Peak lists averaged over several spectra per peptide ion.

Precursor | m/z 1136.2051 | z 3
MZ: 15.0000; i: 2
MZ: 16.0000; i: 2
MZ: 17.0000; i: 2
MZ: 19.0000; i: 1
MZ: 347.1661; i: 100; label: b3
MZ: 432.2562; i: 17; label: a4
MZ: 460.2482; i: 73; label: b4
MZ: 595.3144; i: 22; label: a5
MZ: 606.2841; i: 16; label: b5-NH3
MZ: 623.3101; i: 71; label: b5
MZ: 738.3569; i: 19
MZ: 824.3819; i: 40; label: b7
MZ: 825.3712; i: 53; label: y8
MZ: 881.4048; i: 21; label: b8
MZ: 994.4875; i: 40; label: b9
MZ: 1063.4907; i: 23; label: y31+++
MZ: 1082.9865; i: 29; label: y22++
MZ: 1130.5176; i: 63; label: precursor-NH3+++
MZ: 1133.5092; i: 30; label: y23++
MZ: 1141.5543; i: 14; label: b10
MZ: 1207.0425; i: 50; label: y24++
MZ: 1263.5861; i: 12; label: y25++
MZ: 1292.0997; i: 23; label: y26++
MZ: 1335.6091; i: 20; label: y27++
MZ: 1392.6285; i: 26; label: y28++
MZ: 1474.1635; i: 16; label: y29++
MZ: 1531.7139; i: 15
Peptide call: AFQLYNSGIFTGTC(cam)GTALDHGVTAVGYGTENGK (0.90)
PTMs: carbamidomethylation on C14
Chemical formula: C149H224N40O50S
Theoretical neutral mass: 3405.5936 Da
Bonds covered: 11 of 32
Stretches of unproven order: A1-F2, G12-V25, G26-K33

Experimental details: Sample origin: Zea mays. The technique used to fragment the peptides was CID.